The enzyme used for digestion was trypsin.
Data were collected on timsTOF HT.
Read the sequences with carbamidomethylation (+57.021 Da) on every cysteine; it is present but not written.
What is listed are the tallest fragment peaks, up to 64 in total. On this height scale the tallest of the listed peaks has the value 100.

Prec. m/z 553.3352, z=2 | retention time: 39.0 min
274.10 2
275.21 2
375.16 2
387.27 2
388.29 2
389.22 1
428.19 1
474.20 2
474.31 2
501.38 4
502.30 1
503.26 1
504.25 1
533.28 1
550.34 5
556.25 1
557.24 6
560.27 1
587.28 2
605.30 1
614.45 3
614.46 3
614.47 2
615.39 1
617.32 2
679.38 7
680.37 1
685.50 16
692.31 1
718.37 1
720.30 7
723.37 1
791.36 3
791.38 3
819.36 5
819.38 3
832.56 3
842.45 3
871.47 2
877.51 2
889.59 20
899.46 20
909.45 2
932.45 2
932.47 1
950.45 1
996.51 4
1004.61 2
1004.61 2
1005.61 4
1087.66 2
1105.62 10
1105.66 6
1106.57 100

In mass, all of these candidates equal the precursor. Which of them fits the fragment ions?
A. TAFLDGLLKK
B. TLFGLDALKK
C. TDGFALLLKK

Candidate C: TDGFALLLKK. Matched ions (b and y): 6 for A, 4 for B and 11 for C.

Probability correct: 99%
Identified fragments: {"b(3)": 274.10, "y(2)": 275.21, "y(3)": 388.29, "internal GFAL": 389.22, "b(5)-H2O": 474.20, "y(4)": 501.38, "b(6)-H2O": 587.28, "b(6)": 605.30, "y(5)": 614.46, "y(6)": 685.50, "b(7)": 718.37, "y(7)": 832.56, "y(8)": 889.59, "y(9)": 1004.61, "prec": 1105.66}